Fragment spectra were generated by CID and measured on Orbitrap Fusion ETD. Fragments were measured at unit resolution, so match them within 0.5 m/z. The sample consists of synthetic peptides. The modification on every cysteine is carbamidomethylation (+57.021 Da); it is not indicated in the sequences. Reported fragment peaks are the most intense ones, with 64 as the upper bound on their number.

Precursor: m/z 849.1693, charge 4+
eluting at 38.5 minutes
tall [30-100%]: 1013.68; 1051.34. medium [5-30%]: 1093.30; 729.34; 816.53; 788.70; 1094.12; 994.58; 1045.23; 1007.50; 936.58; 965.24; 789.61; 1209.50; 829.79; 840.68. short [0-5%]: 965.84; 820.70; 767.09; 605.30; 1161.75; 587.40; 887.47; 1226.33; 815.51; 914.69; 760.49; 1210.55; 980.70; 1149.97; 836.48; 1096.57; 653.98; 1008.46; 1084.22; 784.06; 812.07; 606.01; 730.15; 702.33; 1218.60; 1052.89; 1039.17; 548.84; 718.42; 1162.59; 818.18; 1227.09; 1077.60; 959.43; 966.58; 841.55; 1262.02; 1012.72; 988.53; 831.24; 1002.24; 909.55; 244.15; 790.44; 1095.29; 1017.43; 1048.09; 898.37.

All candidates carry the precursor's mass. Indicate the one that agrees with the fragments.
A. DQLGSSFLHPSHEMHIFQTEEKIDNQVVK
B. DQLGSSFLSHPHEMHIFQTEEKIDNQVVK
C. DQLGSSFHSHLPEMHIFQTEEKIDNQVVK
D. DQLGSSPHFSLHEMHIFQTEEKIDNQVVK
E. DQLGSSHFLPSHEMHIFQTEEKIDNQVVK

Answer: C
Count of matched b and y ions: 23 for A, 24 for B, 34 for C, 22 for D and 24 for E.

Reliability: very high
Fragment ions: 587.40: y5 | 702.33: y6 | 815.51: y7 | 914.69: y15^2+ | 1093.30: y18^2+ | 729.34: y18^3+ | 1149.97: y19^2+ | 994.58: y25^3+ | 1051.34: y27^3+ | 1096.57: b10 | 548.84: b10^2+ | 605.30: b11^2+ | 784.06: b14^2+ | 1161.75: b20^2+ | 1226.33: b21^2+